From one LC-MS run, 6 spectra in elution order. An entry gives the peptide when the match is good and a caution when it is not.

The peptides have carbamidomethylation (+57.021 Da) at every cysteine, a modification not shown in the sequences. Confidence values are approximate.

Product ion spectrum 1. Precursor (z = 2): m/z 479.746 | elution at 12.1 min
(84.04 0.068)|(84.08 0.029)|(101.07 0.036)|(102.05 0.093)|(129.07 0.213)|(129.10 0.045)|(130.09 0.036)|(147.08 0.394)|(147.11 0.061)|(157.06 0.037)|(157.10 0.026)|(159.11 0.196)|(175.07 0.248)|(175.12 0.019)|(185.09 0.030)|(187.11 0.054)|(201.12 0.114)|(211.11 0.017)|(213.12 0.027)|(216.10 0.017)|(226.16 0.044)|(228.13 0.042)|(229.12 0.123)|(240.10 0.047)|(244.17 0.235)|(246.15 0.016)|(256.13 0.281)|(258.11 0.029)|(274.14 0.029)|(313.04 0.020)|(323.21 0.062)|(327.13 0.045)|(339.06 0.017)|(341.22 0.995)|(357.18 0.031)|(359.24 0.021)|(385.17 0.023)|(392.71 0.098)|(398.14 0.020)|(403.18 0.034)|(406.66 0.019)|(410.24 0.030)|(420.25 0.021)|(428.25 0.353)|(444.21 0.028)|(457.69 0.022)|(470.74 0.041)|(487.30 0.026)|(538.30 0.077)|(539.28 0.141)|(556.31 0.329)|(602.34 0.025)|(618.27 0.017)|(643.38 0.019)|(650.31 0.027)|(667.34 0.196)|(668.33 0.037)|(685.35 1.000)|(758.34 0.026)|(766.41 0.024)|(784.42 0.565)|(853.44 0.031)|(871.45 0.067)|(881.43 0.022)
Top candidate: SSVEQSPPK
Confidence in the match: 99%
Source protein: SOUL heme-binding family protein (KIW84_010657, A0A9D5BA31)
Peaks accounted for: y1 +K = 147.11; y2 +P = 244.17; y3 +P = 341.22; y4 +S = 428.25; y5 +Q = 556.31; y6 +E = 685.35; y7 +V = 784.42; y7^2+ = 392.71; y8 +S = 871.45; b2 +SS = 175.07; b3 +V = 274.14; b4 +E = 403.18; b6 +QS = 618.27; y1-H2O = 129.10; y1-NH3 = 130.09; y2-H2O = 226.16; y3-H2O = 323.21; y4-H2O = 410.24; y5-H2O = 538.30; y5-NH3 = 539.28; y6-H2O = 667.34; y6-NH3 = 668.33; y7-H2O = 766.41; y8-H2O = 853.44; b2-H2O = 157.06; b3-H2O = 256.13; b4-H2O = 385.17; a2 = 147.08; a3 = 246.15; parent-H2O^2+ = 470.74; int(SP-CO) = 157.10; int(SV-CO) = 159.11; int(SP) = 185.09; int(SV) = 187.11; int(VE-CO) = 201.12; int(VE-H2O) = 211.11; int(QS) = 216.10; int(VE) = 229.12; int(EQ-H2O) = 240.10; int(EQ) = 258.11; int(VEQ) = 357.18; int(SVEQ) = 444.21; Imm-E-H2O = 84.04; Imm-K-NH3 = 84.08; Imm-Q = 101.07; Imm-E = 102.05

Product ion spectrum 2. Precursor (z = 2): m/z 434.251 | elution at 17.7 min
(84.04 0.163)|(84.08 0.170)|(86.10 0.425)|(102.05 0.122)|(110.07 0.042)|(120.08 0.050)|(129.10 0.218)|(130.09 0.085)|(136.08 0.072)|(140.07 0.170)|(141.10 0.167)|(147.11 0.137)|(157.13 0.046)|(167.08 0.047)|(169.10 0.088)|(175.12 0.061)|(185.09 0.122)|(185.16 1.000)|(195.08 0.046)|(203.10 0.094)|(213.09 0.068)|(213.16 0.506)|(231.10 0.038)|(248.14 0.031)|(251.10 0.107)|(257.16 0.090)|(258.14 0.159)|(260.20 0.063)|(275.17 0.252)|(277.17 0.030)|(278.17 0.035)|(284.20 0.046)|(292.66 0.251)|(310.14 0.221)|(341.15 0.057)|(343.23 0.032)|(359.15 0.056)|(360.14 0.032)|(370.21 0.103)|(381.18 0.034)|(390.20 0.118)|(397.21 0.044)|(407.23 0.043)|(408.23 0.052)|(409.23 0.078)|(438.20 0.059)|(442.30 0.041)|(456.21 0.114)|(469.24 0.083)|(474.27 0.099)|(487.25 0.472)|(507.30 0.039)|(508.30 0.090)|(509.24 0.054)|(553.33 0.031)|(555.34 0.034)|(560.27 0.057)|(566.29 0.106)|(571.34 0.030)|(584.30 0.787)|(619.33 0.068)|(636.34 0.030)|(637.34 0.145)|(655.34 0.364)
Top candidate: VLAPPN(deam)QK
Confidence in the match: 99%
Source protein: PsbP C-terminal domain-containing protein (KIW84_035609, A0A9D4Y203)
Peaks accounted for: y1 +K = 147.11; y2 +Q = 275.17; y3 +N(deam) = 390.20; y4 +P = 487.25; y5 +P = 584.30; y5^2+ = 292.66; y6 +A = 655.34; b2 +VL = 213.16; b3 +A = 284.20; y1-H2O = 129.10; y1-NH3 = 130.09; y2-H2O = 257.16; y2-NH3 = 258.14; y4-H2O = 469.24; a2 = 185.16; int(AP-CO) = 141.10; int(AP) = 169.10; int(PN(deam)-CO) = 185.09; int(PN(deam)) = 213.09; int(PPN(deam)) = 310.14; int(PN(deam)Q) = 341.15; int(APPN(deam)) = 381.18; int(PPN(deam)Q) = 438.20; Imm-Q-NH3 = 84.04; Imm-K-NH3 = 84.08; Imm-L/I = 86.10

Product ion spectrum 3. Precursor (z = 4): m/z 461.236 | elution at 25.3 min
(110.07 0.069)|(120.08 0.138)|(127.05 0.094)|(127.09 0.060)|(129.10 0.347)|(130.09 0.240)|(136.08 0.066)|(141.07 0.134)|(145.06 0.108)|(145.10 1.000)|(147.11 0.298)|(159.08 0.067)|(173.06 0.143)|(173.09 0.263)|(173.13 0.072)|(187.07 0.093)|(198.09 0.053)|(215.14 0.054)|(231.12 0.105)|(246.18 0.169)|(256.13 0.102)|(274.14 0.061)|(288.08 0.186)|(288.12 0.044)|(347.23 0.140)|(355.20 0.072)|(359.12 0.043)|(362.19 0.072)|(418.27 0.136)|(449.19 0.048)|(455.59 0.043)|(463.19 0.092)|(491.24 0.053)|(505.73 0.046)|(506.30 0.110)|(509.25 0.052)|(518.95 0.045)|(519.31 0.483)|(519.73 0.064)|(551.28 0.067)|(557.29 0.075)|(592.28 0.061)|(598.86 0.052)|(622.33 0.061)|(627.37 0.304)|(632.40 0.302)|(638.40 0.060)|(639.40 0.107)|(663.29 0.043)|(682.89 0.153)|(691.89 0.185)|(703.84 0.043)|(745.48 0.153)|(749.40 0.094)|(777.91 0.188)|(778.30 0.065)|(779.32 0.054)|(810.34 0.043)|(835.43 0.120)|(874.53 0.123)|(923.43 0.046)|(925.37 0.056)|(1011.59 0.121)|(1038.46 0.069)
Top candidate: TADGDEGGKHQ(deam)LITATVK
Confidence in the match: 98%
Peaks accounted for: y1 +K = 147.11; y2 +V = 246.18; y3 +T = 347.23; y4 +A = 418.27; y5 +T = 519.31; y6 +I = 632.40; y7 +L = 745.48; y8 +Q(deam) = 874.53; y9 +H = 1011.59; y9^2+ = 506.30; y11^2+ +GK = 598.86; y12^2+ +G = 627.37; y13^2+ +E = 691.89; y14^2+ +D = 749.40; y15^2+ +G = 777.91; y15^3+ = 518.95; y16^2+ +D = 835.43; y16^3+ = 557.29; b2 +TA = 173.09; b3 +D = 288.12; y1-H2O = 129.10; y1-NH3 = 130.09; y13-H2O^2+ = 682.89; b14-H2O^2+ = 703.84; a2 = 145.10; int(DG-CO) = 145.06; int(AD-CO) = 159.08; int(DG) = 173.06; int(AD) = 187.07; int(IT) = 215.14; int(TAT-H2O) = 256.13; int(TAT) = 274.14; int(DGD) = 288.08; int(ADGD) = 359.12; Imm-H = 110.07

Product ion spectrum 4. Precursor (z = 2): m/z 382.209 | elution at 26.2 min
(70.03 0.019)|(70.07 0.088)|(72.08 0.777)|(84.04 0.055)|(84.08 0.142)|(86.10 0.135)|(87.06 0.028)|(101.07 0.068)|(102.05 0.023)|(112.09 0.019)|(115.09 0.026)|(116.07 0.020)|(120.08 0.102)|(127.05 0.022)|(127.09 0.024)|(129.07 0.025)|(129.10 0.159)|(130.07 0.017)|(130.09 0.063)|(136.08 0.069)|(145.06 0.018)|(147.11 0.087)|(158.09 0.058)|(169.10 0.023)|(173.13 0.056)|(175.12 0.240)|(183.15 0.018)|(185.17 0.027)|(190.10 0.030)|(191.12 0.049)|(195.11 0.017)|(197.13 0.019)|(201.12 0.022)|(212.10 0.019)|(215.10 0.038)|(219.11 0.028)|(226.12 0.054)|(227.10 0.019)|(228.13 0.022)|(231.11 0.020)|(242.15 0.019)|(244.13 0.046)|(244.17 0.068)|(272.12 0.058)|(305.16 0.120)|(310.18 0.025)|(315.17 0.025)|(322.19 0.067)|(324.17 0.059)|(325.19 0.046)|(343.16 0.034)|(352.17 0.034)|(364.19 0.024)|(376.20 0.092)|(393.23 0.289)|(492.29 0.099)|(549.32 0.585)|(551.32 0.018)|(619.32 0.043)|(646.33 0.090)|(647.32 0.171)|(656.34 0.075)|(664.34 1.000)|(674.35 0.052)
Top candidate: VN(deam)GVAFR
Confidence in the match: 99%
Source protein: Protein TIC 22-like, chloroplastic (KIW84_071927, A0A9D4VM10)
Peaks accounted for: y1 +R = 175.12; y2 +F = 322.19; y3 +A = 393.23; y4 +V = 492.29; y5 +G = 549.32; y6 +N(deam) = 664.34; b2 +VN(deam) = 215.10; b3 +G = 272.12; y1-NH3 = 158.09; y2-NH3 = 305.16; y3-NH3 = 376.20; y6-NH3 = 647.32; a3 = 244.13; int(AF-CO) = 191.12; int(AF) = 219.11; int(GVA) = 228.13; int(N(deam)GVA) = 343.16; Imm-V = 72.08; Imm-R-NH3 = 112.09; Imm-F = 120.08

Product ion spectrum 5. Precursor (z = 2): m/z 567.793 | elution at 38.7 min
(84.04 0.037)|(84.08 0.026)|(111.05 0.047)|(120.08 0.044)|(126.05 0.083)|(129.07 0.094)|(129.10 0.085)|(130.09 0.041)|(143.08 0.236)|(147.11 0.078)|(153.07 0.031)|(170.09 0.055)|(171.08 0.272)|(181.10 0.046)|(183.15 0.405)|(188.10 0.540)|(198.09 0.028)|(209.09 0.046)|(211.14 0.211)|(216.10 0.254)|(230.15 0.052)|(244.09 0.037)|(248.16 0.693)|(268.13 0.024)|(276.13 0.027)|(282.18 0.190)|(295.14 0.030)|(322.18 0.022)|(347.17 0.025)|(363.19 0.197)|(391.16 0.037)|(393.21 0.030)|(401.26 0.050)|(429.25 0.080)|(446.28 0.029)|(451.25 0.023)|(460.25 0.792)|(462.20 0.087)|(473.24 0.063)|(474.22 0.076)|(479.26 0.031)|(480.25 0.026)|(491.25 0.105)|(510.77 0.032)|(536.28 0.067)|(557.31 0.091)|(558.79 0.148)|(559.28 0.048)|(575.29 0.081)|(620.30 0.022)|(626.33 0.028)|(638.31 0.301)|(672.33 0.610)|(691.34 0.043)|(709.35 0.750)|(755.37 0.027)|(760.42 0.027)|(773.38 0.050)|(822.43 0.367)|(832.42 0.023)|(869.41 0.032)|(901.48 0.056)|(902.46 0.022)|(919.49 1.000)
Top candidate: NTPLAFQN(deam)TK
Confidence in the match: 99%
Peaks accounted for: y1 +K = 147.11; y2 +T = 248.16; y3 +N(deam) = 363.19; y4 +Q = 491.25; y5 +F = 638.31; y6 +A = 709.35; y7 +L = 822.43; y8 +P = 919.49; y8^2+ = 460.25; y9^2+ +T = 510.77; b2 +NT = 216.10; y1-H2O = 129.10; y1-NH3 = 130.09; y2-H2O = 230.15; y4-H2O = 473.24; y4-NH3 = 474.22; y5-H2O = 620.30; y6-H2O = 691.34; y8-H2O = 901.48; y8-NH3 = 902.46; y8-H2O^2+ = 451.25; b2-H2O = 198.09; b3-H2O = 295.14; b5-H2O = 479.26; b5-NH3 = 480.25; b6-H2O = 626.33; b7-NH3 = 755.37; b8-H2O = 869.41; a2 = 188.10; parent-H2O^2+ = 558.79; parent-NH3^2+ = 559.28; int(PL-CO) = 183.15; int(PL) = 211.14; int(QN(deam)) = 244.09; int(FQ) = 276.13; int(PLA) = 282.18; int(AFQ) = 347.17; int(FQN(deam)) = 391.16; int(PLAF) = 429.25; int(AFQN(deam)) = 462.20; int(PLAFQ) = 557.31; int(PLAFQN(deam)) = 672.33; Imm-Q-NH3 = 84.04; Imm-K-NH3 = 84.08; Imm-F = 120.08

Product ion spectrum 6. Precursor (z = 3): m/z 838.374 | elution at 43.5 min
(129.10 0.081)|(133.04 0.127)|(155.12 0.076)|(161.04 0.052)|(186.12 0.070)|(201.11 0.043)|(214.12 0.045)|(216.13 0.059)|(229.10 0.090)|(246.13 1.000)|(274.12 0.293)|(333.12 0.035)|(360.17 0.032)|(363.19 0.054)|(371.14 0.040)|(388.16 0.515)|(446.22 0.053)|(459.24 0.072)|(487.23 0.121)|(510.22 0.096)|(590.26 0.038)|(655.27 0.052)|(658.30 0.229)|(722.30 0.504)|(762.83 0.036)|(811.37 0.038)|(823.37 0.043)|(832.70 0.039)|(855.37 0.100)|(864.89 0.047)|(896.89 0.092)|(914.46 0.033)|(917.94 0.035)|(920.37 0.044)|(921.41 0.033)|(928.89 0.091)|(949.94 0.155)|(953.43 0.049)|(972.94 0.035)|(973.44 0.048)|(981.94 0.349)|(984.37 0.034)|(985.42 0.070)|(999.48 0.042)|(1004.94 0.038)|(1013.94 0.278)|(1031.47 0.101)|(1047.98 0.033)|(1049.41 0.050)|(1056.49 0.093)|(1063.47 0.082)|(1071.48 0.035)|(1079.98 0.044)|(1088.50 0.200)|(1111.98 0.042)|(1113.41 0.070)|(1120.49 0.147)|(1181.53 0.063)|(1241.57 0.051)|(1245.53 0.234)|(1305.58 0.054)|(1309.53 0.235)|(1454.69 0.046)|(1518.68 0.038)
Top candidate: CINVGLM(ox)GQSKPVEM(diox)DPDMSEK
Confidence in the match: 50%
Other possibilities: CINVGLM(ox)GQSKPVEMDPDM(diox)SEK - 40%
The doubt is over which residue is modified.
Peaks accounted for, assuming the first: y3 +SEK = 363.19; y8 = 984.37; y9 +E = 1113.41; y11 +PV = 1309.53; y11^2+ = 655.27; y13^2+ +SK = 762.83; y15^2+ +GQ = 855.37; y16^2+ +M(ox) = 928.89; y18^2+ +GL = 1013.94; y19^2+ +V = 1063.47; y20^2+ +N = 1120.49; b2 +CI = 274.12; b3 +N = 388.16; b4 +V = 487.23; y1-H2O = 129.10; y16-CH4SO^2+ = 896.89; y16-NH3^2+ = 920.37; y18-CH4SO^2+ = 981.94; y18-H2O^2+ = 1004.94; y19-CH4SO^2+ = 1031.47; y20-CH4SO^2+ = 1088.50; y20-NH3^2+ = 1111.98; b3-NH3 = 371.14; a1 = 133.04; a2 = 246.13; a3 = 360.17; a4 = 459.24; parent-NH3^3+ = 832.70; int(NV-CO) = 186.12; int(NV) = 214.12; int(SK) = 216.13; int(M(ox)GQ) = 333.12

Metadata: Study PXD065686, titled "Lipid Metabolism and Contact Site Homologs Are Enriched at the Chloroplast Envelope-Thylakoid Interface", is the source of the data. The sample originates from Lathyrus oleraceus. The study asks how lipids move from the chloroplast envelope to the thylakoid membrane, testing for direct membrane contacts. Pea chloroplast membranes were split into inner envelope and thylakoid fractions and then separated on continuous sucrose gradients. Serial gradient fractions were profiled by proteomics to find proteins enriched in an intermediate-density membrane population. Pea chloroplasts were lysed, and membranes were separated on discontinuous then continuous sucrose gradients. Fractions were TCA-precipitated, gel-loaded and digested in-gel with trypsin. Peptides were run by nano-LC-MS/MS on a CSH C18 column with an Orbitrap Eclipse and searched with Mascot. Conditions of this sample: material: chloroplast membrane fraction; extract: sucrose gradient membrane fraction, in-gel tryptic digest. The peptides come from proteins digested with trypsin. The data come from Orbitrap Eclipse.